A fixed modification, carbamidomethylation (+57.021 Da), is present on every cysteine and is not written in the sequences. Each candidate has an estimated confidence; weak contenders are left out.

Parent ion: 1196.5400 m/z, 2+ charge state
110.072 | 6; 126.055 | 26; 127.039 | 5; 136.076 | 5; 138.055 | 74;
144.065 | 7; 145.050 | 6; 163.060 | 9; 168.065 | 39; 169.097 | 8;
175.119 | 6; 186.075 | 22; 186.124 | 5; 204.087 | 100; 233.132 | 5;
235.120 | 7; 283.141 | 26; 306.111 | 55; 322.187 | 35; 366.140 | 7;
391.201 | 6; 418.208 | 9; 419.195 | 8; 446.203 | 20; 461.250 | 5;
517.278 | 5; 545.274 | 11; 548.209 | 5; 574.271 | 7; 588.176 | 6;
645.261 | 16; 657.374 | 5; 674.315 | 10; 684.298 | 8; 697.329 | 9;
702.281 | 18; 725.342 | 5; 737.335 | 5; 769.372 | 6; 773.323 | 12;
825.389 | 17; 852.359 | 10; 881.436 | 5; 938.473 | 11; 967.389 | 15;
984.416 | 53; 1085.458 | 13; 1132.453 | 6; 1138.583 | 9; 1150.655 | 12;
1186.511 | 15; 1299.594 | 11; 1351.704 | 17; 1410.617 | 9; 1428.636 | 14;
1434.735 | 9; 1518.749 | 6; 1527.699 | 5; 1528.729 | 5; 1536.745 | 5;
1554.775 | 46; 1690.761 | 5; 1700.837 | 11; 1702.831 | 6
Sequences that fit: {"TGM[Oxidation]LPANYVELTTPNAGPHYDN selected as M+1": "90%"}
Mods: oxidation on M3
Calculated monoisotopic mass: 2390.0849 Da
Share of listed intensity explained: 42%
Peak annotations: imm(H) 110.072, imm(Y) 136.076, internal-PAN 283.141, b3 306.111, a4 391.201, b4 419.195, internal-PANY 446.203, internal-PANYV 545.274, y4 548.209, internal-PNAGPH 574.271, y5 645.261, internal-PANYVE 674.315, b7-NH3 684.298, y6 702.281, y7 773.323, y9-NH3 967.389, y9 984.416, y10 1085.458, y11 1186.511, y12 1299.594, y13-H2O 1410.617, y13 1428.636, y14 1527.699, b15-CH4SO 1554.775, y15 1690.761

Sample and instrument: Species listed for the study: Spodoptera frugiperda and Trichoplusia ni. The sample: strain: Sf21; material: cells; extract: tryptic peptides, high pH reversed-phase prefractionated; method: MaxQuant Andromeda peak list, HCD FTMS. The digesting enzyme was trypsin. Peaks come from MaxQuant's processed lists, in which most multiply charged fragments are given as 1+.